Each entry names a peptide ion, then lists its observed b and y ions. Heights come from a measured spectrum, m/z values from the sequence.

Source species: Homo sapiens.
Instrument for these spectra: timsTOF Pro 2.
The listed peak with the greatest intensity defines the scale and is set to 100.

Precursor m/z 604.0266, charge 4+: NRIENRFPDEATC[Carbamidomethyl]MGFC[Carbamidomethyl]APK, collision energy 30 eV
238.120  32 y(4)++
315.203  100 y(3)
384.235  50 b(3)
392.215  59 b(6)++
465.749  61 b(7)++
475.233  38 y(4)
513.278  10 b(4)
571.789  32 b(9)++
622.302  66 y(5)
636.310  45 b(10)++
671.829  85 b(11)++
679.323  83 y(6)
722.352  43 b(12)++
802.368  51 b(13)++
810.364  52 y(7)
896.399  35 b(15)++
930.490  22 b(7)
970.394  20 y(8)

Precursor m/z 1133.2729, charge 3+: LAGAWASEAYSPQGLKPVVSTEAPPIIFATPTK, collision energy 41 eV
446.261  20 y(4)
542.824  75 y(10)++
570.303  51 b(6)
657.336  9 b(7)
664.366  27 y(6)
786.378  23 b(8)
857.415  52 b(9)
913.975  100 b(18)++
948.546  38 y(18)++
963.510  12 b(19)++
1007.026  47 b(20)++
1020.479  35 b(10)
1033.598  42 y(20)++
1057.549  9 b(21)++
1084.640  64 y(10)
1107.510  12 b(11)
1122.071  9 b(22)++
1146.154  42 y(22)++
1155.677  9 y(11)
1157.589  29 b(23)++
1189.670  34 y(23)++
1206.116  42 b(24)++
1271.202  12 y(24)++
1284.720  10 y(12)
1306.720  21 y(25)++
1367.726  39 b(27)++
1414.758  27 y(27)++
1450.276  53 y(28)++
1543.316  10 y(29)++

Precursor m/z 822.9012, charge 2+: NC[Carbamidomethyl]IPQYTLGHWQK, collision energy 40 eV
275.081  32 b(2)
388.165  33 b(3)
461.251  100 y(3)
485.218  76 b(4)
598.310  13 y(4)
613.276  31 b(5)
655.331  56 y(5)
768.415  28 y(6)
869.463  26 y(7)
1032.526  37 y(8)
1160.585  29 y(9)
1257.637  50 y(10)
1370.722  26 y(11)

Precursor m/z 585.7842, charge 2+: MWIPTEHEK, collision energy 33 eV
318.127  100 b(2)
413.214  49 y(3)
431.211  66 b(3)
542.257  70 y(4)
643.305  50 y(5)
740.357  65 y(6)
853.441  25 y(7)

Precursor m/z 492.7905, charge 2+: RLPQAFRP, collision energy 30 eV
270.192  27 b(2)
490.277  36 y(4)
495.304  47 b(4)
566.341  39 b(5)
618.336  57 y(5)
713.409  21 b(6)
715.389  100 y(6)
828.473  35 y(7)

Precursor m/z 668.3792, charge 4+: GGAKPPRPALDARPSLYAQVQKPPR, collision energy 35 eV
272.172  49 y(2)
332.698  24 b(7)++
362.727  54 y(6)++
369.224  54 y(3)
411.235  52 b(5)
426.756  78 y(7)++
462.275  44 y(8)++
497.319  40 y(4)
530.799  50 b(11)++
543.806  10 y(9)++
625.378  99 y(5)
643.864  61 y(11)++
692.894  70 b(14)++
724.446  10 y(6)
792.952  27 b(16)++
805.960  100 y(14)++
852.505  40 y(7)
910.002  76 b(18)++
923.542  83 y(8)
955.534  10 y(17)++
974.032  63 b(19)++
1060.590  59 b(11)
1086.605  10 y(9)
1087.595  56 b(21)++
1131.627  35 b(12)
1383.774  41 y(12)

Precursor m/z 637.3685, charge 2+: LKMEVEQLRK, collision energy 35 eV
242.186  45 b(2)
303.214  52 y(2)
373.227  56 b(3)
416.298  64 y(3)
502.269  34 b(4)
544.357  72 y(4)
601.338  24 b(5)
673.399  100 y(5)
772.468  36 y(6)
901.510  27 y(7)
1032.551  54 y(8)

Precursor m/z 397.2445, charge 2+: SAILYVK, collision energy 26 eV
246.181  100 y(2)
272.160  72 b(3)
409.245  16 y(3)
522.329  85 y(4)
635.413  64 y(5)
706.450  48 y(6)

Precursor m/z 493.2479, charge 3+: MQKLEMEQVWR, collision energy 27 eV
361.198  86 y(2)
460.267  40 y(3)
588.325  50 y(4)
609.819  100 y(9)++
761.368  20 b(6)
848.408  40 y(6)

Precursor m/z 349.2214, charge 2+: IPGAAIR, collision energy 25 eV
288.203  5 y(2)
359.240  11 y(3)
430.277  22 y(4)
487.299  100 y(5)
584.352  45 y(6)

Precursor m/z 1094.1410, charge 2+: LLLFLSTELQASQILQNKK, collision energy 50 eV
340.259  24 b(3)
389.251  78 y(3)
487.328  100 b(4)
517.309  71 y(4)
600.412  82 b(5)
630.393  55 y(5)
743.477  24 y(6)
871.536  12 y(7)
917.534  16 b(8)
958.568  17 y(8)
1029.605  13 y(9)
1030.618  12 b(9)
1157.664  16 y(10)
1158.677  74 b(10)
1270.748  52 y(11)
1399.790  27 y(12)
1500.838  37 y(13)
1587.870  27 y(14)

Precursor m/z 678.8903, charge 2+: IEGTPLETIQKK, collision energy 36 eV
243.134  39 b(2)
275.208  59 y(2)
300.155  26 b(3)
403.266  18 y(3)
611.340  16 b(6)
617.398  19 y(5)
746.441  8 y(6)
859.525  16 y(7)
956.578  100 y(8)
1057.625  18 y(9)
1114.647  59 y(10)
1243.689  26 y(11)